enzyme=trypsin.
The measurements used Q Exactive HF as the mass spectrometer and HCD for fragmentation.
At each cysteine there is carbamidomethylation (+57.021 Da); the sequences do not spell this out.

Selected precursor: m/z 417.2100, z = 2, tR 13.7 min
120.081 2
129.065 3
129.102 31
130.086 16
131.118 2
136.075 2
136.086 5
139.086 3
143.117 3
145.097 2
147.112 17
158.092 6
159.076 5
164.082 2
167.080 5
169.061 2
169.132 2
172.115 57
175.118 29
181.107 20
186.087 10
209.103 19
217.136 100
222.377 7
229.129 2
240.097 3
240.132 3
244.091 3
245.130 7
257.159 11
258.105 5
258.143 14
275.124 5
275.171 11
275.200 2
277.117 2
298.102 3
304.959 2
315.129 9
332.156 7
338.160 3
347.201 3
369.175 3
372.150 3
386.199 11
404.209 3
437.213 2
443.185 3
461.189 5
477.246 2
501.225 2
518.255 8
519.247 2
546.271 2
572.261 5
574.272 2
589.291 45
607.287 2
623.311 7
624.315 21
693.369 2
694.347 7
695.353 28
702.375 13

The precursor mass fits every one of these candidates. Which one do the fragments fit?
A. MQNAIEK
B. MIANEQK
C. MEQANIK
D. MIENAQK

Answer: B
Ion matches (b and y): 2 for A, 7 for B, 2 for C and 5 for D.

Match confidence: near certain
Ion assignments: 147.112: y1, 275.171: y2, 404.209: y3, 518.255: y4, 589.291: y5, 702.375: y6, 245.130: b2, 129.102: y1-H2O, 130.086: y1-NH3, 257.159: y2-H2O, 258.143: y2-NH3, 386.199: y3-H2O, 501.225: y4-NH3, 572.261: y5-NH3, 217.136: a2, 158.092: internal AN-CO, 186.087: internal AN, 240.097: internal EQ-H2O, 244.091: internal NE, 258.105: internal EQ, 315.129: internal ANE, 372.150: internal NEQ, 443.185: internal ANEQ